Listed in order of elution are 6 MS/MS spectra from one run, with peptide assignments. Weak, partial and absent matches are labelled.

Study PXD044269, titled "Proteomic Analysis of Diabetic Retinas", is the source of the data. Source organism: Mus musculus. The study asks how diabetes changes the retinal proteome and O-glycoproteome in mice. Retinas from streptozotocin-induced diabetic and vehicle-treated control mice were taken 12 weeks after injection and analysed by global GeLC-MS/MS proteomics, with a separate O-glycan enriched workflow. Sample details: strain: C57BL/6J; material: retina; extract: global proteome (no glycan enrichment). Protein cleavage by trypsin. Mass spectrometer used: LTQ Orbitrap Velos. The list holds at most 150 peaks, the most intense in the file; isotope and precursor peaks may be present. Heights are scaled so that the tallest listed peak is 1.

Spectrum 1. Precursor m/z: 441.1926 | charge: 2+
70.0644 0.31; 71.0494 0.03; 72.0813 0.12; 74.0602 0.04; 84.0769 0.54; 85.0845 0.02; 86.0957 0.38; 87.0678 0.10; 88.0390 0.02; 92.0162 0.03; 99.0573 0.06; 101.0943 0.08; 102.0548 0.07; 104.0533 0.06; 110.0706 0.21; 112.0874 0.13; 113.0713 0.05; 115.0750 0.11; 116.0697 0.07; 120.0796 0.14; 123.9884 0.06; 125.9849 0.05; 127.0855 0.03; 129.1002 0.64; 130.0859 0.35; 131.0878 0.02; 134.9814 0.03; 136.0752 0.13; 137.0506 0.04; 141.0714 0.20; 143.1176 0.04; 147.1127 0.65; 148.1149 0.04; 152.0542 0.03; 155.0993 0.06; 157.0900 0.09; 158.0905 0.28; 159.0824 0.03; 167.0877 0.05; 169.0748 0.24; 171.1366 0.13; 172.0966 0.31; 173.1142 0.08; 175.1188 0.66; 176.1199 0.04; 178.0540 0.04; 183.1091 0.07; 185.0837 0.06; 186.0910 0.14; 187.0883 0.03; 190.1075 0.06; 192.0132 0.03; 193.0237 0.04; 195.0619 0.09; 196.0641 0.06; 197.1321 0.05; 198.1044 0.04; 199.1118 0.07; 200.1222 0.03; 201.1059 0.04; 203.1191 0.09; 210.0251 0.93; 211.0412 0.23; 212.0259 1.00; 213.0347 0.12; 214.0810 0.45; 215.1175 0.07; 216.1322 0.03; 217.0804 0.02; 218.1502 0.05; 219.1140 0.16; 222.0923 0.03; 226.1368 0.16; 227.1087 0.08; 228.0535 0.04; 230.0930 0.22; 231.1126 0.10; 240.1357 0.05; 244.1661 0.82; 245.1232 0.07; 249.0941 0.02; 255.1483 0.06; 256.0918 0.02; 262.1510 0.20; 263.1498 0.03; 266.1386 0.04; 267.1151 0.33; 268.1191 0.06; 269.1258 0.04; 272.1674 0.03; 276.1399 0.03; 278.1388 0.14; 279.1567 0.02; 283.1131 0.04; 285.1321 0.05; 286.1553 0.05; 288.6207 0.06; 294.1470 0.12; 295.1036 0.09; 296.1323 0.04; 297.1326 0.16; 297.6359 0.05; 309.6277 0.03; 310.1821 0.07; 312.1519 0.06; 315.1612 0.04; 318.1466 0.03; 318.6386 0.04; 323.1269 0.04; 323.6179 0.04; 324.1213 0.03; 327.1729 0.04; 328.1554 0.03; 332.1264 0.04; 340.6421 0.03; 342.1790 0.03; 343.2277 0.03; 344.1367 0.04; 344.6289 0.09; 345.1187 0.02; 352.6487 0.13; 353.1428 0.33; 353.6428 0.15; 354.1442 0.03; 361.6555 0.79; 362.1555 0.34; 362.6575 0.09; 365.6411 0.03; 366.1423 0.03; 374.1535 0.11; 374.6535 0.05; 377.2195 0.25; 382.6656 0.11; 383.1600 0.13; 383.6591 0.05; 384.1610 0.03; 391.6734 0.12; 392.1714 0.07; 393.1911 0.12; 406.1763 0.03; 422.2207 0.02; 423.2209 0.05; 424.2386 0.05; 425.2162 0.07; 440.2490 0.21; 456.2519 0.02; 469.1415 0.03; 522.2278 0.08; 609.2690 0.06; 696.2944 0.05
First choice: ANSSEMSR
Confidence: good
Could also be: -
Molecular formula: C32H56N12O15S; Theoretical neutral mass: 880.3709 Da; Share of listed intensity explained: 11%; Bonds covered: 6 of 7; Observed mass: 880.371 Da
Peak identities: [(175.12, "y1"), (262.15, "y2"), (393.19, "y3"), (522.23, "y4"), (609.27, "y5"), (696.29, "y6"), (186.09, "b2"), (296.13, "y5-H2O^2"), (256.09, "b3-NH3"), (158.09, "a2"), (245.12, "a3"), (102.05, "immonium E"), (104.05, "immonium M"), (112.09, "immonium R-NH3"), (176.12, "y1 iso1")]

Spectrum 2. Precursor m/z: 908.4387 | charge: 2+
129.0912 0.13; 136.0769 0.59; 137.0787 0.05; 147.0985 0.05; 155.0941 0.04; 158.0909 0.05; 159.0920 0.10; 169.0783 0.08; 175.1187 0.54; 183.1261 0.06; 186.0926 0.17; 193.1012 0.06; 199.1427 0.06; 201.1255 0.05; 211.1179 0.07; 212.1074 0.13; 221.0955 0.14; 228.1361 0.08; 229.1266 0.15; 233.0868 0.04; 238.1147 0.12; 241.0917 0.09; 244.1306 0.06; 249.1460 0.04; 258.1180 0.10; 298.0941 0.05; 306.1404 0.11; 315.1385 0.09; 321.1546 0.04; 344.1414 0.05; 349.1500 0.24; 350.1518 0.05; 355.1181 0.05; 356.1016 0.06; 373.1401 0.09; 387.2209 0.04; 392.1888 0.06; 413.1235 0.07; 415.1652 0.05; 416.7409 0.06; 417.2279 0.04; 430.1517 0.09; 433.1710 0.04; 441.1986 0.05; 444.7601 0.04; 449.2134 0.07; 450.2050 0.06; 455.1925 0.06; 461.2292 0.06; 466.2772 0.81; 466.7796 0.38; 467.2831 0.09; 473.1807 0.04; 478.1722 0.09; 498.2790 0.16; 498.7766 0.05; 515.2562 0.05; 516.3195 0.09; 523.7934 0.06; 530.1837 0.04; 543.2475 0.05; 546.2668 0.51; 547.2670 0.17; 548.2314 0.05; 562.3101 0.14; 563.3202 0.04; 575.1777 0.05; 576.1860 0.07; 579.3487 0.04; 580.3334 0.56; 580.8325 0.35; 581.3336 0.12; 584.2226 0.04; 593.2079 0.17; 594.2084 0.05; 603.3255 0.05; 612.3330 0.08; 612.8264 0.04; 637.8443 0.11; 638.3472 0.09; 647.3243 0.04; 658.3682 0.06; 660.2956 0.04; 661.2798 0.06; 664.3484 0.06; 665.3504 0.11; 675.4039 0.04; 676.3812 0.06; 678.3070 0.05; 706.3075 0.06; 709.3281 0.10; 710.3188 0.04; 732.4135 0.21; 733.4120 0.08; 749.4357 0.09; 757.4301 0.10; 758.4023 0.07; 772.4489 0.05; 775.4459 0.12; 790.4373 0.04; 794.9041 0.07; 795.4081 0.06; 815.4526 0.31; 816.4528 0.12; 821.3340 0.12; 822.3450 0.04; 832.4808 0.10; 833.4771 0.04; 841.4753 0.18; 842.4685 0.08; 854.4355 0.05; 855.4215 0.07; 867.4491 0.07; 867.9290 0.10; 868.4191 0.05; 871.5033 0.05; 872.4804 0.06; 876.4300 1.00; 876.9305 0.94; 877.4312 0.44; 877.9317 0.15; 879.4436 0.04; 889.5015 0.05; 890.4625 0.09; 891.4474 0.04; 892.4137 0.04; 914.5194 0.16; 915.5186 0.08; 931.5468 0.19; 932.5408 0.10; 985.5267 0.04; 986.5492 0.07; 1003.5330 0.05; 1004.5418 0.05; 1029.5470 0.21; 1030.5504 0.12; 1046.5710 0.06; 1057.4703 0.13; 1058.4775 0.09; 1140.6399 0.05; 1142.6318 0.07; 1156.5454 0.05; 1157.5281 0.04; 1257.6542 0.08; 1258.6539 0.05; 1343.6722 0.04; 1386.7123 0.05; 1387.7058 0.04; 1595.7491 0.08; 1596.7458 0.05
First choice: YGQEDIDVM(ox)GLTFRR
Confidence: firm
Could also be: -
Molecular formula: C78H122N22O26S; Theoretical neutral mass: 1814.8621 Da; Share of listed intensity explained: 34%; Bonds covered: 8 of 14; Observed mass: 1814.863 Da
Peak identities: [(175.12, "y1"), (579.35, "y4"), (749.44, "y6"), (498.28, "y8^2"), (612.33, "y10^2"), (221.10, "b2"), (349.15, "b3"), (706.31, "b6"), (821.33, "b7"), (158.09, "y1-NH3"), (562.31, "y4-NH3"), (675.40, "y5-NH3"), (732.41, "y6-NH3"), (832.48, "y7-CH4SO"), (879.44, "y7-NH3"), (931.55, "y8-CH4SO"), (466.28, "y8-CH4SO^2"), (1046.57, "y9-CH4SO"), (580.33, "y10-CH4SO^2"), (603.33, "y10-H2O^2"), (576.19, "b5-NH3"), (193.10, "a2"), (321.15, "a3"), (678.31, "a6"), (136.08, "immonium Y"), (137.08, "immonium Y iso1"), (350.15, "b3 iso1"), (466.78, "y8-CH4SO^2 iso1"), (467.28, "y8-CH4SO^2 iso2"), (498.78, "y8^2 iso1"), (580.83, "y10-CH4SO^2 iso1"), (581.33, "y10-CH4SO^2 iso2"), (733.41, "y6-NH3 iso1"), (833.48, "y7-CH4SO iso1")]

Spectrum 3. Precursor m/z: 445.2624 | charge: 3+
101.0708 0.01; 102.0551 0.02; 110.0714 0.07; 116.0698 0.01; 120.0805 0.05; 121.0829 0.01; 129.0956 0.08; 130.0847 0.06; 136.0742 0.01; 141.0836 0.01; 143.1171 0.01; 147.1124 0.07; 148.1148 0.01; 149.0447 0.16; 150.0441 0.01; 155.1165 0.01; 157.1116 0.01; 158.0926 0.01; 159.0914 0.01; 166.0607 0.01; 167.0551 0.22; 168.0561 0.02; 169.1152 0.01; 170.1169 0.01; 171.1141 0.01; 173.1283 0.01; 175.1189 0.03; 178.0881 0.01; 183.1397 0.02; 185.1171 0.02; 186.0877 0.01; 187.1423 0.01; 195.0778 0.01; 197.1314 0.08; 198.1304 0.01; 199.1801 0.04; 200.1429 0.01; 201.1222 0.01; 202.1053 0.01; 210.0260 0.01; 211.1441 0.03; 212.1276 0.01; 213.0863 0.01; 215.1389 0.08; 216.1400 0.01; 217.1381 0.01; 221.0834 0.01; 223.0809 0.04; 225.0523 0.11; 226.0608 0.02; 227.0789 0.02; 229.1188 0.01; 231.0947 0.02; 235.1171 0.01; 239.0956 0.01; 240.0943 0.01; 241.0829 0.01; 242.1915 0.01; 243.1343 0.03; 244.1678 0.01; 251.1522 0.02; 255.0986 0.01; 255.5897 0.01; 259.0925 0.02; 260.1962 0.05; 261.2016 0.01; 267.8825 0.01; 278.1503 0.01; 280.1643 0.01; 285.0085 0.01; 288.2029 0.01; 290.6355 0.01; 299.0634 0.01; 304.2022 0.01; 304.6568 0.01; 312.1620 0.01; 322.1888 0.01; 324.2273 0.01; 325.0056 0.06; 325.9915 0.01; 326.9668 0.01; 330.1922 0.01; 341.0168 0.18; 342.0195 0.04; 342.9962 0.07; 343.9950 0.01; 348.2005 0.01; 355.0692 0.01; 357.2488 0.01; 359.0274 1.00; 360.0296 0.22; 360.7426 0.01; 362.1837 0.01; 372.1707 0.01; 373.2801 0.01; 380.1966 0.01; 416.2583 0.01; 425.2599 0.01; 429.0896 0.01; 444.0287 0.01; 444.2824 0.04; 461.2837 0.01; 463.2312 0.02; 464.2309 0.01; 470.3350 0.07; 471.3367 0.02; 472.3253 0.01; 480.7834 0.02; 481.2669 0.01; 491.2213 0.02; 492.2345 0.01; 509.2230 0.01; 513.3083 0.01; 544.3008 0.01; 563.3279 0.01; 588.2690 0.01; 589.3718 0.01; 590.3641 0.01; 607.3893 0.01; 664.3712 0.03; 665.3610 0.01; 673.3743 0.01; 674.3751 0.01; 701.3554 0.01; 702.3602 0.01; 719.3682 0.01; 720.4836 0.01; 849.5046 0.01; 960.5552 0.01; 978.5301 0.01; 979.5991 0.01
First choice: ELIEELHPIIK
Confidence: firm
Could also be: -
Molecular formula: C62H104N14O18; Theoretical neutral mass: 1332.7653 Da; Share of listed intensity explained: 15%; Bonds covered: 8 of 10; Observed mass: 1332.765 Da
Peak identities: [(147.11, "y1"), (260.20, "y2"), (373.28, "y3"), (187.14, "y3^2"), (470.34, "y4"), (607.39, "y5"), (304.20, "y5^2"), (720.48, "y6"), (360.74, "y6^2"), (849.50, "y7"), (425.26, "y7^2"), (243.13, "b2"), (130.08, "y1-NH3"), (590.36, "y5-NH3"), (416.26, "y7-H2O^2"), (960.56, "y8-H2O"), (480.78, "y8-H2O^2"), (481.27, "y8-NH3^2"), (102.06, "a1"), (215.14, "a2"), (110.07, "immonium H"), (148.11, "y1 iso1"), (216.14, "a2 iso1"), (261.20, "y2 iso1"), (471.34, "y4 iso1")]

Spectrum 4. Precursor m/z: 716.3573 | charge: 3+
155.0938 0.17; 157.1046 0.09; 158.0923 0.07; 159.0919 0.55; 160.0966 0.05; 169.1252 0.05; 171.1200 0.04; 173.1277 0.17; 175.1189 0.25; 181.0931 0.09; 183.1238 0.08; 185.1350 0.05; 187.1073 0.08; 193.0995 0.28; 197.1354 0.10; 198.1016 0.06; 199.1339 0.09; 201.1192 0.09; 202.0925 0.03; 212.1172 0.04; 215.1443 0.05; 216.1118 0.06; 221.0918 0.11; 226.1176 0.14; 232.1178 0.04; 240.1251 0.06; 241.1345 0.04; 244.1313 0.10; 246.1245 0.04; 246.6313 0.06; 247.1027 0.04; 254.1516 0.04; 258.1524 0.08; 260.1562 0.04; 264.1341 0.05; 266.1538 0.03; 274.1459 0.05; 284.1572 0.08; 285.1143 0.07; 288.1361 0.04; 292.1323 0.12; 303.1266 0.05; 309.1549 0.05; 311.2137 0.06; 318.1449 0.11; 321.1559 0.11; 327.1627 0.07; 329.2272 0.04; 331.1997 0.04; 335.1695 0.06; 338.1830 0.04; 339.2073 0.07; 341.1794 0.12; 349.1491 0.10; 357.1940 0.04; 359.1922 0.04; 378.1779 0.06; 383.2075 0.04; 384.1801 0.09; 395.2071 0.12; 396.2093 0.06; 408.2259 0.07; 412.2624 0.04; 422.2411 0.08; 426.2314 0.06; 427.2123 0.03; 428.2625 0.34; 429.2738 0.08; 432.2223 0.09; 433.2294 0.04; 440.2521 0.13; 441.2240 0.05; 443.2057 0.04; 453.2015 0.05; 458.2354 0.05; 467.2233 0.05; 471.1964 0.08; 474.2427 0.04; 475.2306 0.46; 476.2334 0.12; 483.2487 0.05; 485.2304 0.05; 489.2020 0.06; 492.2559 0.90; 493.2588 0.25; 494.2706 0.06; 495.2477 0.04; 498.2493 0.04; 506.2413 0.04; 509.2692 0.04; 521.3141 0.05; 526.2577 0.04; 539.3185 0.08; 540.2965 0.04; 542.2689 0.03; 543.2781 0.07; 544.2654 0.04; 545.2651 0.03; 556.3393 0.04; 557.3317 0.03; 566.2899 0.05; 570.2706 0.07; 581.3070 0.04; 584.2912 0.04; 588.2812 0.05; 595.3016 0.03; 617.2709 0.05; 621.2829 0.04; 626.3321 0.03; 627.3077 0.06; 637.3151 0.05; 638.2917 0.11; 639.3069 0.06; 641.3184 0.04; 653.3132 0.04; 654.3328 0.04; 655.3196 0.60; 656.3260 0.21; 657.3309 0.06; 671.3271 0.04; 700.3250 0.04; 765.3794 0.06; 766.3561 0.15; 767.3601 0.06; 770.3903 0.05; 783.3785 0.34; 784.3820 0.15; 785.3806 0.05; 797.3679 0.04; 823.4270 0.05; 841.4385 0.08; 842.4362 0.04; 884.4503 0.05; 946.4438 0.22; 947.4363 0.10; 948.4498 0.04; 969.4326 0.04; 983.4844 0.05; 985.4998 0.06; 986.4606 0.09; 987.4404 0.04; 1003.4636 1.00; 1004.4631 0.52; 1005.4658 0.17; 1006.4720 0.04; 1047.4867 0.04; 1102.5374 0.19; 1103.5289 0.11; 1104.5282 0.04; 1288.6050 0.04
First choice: VGSITVSGGTWVGYQYPGYR
Confidence: good
Could also be: -
Molecular formula: C99H143N25O29; Theoretical neutral mass: 2146.0484 Da; Share of listed intensity explained: 57%; Bonds covered: 12 of 19; Observed mass: 2146.050 Da
Peak identities: [(175.12, "y1"), (338.18, "y2"), (395.21, "y3"), (198.10, "y3^2"), (492.26, "y4"), (246.63, "y4^2"), (655.32, "y5"), (783.38, "y6"), (946.44, "y7"), (1003.46, "y8"), (1102.54, "y9"), (1288.61, "y10"), (244.13, "b3"), (557.33, "b6"), (158.09, "y1-NH3"), (321.16, "y2-NH3"), (378.18, "y3-NH3"), (474.24, "y4-H2O"), (475.23, "y4-NH3"), (638.29, "y5-NH3"), (766.36, "y6-NH3"), (226.12, "b3-H2O"), (339.21, "b4-H2O"), (440.25, "b5-H2O"), (539.32, "b6-H2O"), (841.44, "b10-H2O"), (187.11, "VS internal"), (221.09, "GY internal"), (288.14, "TW internal"), (318.14, "YPG internal"), (349.15, "GYQ internal"), (359.19, "GSIT internal"), (506.24, "WVGY internal"), (159.09, "immonium W"), (160.10, "immonium W iso1"), (396.21, "y3 iso1"), (476.23, "y4-NH3 iso1"), (493.26, "y4 iso1"), (656.33, "y5 iso1"), (657.33, "y5 iso2"), (767.36, "y6-NH3 iso1"), (784.38, "y6 iso1"), (785.38, "y6 iso2"), (842.44, "b10-H2O iso1"), (1004.46, "y8 iso1"), (1005.47, "y8 iso2"), (1006.47, "y8 iso3")]

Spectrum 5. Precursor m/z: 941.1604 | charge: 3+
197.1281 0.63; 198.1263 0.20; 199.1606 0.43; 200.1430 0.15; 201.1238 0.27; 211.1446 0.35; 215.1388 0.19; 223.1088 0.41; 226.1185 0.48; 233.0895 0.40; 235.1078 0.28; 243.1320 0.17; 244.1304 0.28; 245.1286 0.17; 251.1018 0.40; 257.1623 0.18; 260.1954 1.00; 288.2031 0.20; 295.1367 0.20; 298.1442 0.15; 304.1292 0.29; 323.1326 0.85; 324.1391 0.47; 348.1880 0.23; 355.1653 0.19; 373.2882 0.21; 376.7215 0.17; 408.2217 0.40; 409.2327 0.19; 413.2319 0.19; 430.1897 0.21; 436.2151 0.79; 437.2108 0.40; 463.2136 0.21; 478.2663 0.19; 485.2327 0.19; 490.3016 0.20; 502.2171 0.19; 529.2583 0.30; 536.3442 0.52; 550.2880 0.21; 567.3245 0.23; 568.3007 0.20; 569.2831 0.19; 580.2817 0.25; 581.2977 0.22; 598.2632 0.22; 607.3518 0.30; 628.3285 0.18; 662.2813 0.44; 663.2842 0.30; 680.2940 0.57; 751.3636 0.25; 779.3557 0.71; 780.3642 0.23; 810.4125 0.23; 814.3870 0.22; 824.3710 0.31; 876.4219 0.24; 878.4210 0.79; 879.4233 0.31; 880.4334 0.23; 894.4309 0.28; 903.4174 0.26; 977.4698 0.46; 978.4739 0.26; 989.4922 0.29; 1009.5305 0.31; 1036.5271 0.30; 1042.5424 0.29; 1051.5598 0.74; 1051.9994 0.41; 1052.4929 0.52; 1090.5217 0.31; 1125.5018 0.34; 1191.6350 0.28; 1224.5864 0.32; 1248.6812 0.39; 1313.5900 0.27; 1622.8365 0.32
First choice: YSADKDVVVLTSGHTGGVAEDIAYILK
Confidence: good
Could also be: -
Molecular formula: C126H201N31O42; Theoretical neutral mass: 2820.4545 Da; Share of listed intensity explained: 30%; Bonds covered: 9 of 26; Observed mass: 2820.459 Da
Peak identities: [(260.20, "y2"), (373.29, "y3"), (536.34, "y4"), (1248.68, "y12"), (251.10, "b2"), (680.29, "b6"), (779.36, "b7"), (878.42, "b8"), (1191.64, "b11"), (233.09, "b2-H2O"), (304.13, "b3-H2O"), (662.28, "b6-H2O"), (223.11, "a2"), (751.36, "a7"), (430.19, "ADKD internal"), (663.28, "b6-H2O iso1"), (780.36, "b7 iso1"), (879.42, "b8 iso1"), (880.43, "b8 iso2")]

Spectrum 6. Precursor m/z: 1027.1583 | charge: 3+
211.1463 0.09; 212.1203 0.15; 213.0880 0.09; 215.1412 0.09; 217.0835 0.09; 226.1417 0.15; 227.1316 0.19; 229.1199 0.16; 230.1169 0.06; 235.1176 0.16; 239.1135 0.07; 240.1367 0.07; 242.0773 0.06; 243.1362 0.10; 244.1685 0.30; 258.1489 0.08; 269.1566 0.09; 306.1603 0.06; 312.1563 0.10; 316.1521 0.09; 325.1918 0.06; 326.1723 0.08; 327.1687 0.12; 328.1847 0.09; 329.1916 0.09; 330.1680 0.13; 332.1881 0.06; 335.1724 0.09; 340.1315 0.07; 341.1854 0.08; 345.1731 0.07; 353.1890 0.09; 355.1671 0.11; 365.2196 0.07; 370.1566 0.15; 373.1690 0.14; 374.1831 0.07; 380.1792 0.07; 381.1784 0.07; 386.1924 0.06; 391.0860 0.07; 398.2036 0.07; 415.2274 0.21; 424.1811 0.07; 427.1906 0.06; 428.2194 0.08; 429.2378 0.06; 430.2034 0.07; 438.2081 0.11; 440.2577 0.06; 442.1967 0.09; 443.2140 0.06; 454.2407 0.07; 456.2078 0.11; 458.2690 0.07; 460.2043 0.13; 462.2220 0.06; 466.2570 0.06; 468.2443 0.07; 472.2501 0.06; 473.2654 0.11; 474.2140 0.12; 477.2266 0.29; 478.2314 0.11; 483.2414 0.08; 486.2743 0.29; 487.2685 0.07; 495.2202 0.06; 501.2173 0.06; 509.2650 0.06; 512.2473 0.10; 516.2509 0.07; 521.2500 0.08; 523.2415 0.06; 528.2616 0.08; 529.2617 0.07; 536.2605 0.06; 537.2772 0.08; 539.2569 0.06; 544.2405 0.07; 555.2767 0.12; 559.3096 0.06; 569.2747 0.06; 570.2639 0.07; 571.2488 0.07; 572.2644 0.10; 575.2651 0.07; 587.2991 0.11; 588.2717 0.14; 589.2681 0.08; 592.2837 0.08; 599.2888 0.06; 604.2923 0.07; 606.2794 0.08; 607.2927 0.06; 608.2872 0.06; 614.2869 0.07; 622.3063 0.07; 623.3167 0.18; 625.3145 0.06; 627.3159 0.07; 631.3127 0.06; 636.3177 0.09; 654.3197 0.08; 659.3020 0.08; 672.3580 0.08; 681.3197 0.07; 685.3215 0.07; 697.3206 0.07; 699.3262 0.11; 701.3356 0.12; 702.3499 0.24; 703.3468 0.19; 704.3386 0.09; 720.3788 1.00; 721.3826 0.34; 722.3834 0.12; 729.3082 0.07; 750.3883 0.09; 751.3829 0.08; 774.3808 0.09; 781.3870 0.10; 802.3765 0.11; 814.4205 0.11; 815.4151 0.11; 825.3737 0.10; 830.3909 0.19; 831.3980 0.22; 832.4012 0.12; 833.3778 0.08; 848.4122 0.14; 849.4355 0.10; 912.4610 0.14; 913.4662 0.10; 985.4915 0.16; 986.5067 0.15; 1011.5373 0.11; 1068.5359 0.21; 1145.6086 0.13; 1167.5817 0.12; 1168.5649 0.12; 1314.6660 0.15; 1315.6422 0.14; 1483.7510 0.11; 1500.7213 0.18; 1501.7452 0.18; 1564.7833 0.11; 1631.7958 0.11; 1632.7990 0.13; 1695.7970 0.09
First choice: TVLDSGISELMTHMWFVM(ox)HQPHAGNPK
Confidence: tentative
Could also be: TVLDSGISELMTHM(ox)WFVMHQPHAGNPK (speculative)
Positional isomers that this scan does not fully resolve.
Observed mass: 3078.453 Da
Peak identities for the leading candidate: [(244.17, "y2"), (415.23, "y4"), (486.27, "y5"), (623.32, "y6"), (720.38, "y7"), (985.49, "y9"), (1695.80, "y14"), (848.41, "y14^2"), (429.24, "b4"), (341.19, "y3-NH3"), (398.20, "y4-NH3"), (831.40, "y8-NH3"), (1068.54, "y10-CH4SO"), (1314.67, "y12-CH4SO"), (681.32, "y12-NH3^2"), (774.38, "y13-NH3^2"), (1631.80, "y14-CH4SO"), (555.28, "b6-H2O"), (312.16, "ISE-H2O internal"), (316.15, "LDS internal"), (328.18, "VLD internal"), (330.17, "ISE internal"), (370.16, "MTH internal"), (483.24, "LMTH internal"), (721.38, "y7 iso1"), (722.38, "y7 iso2"), (832.40, "y8-NH3 iso1"), (1632.80, "y14-CH4SO iso1")]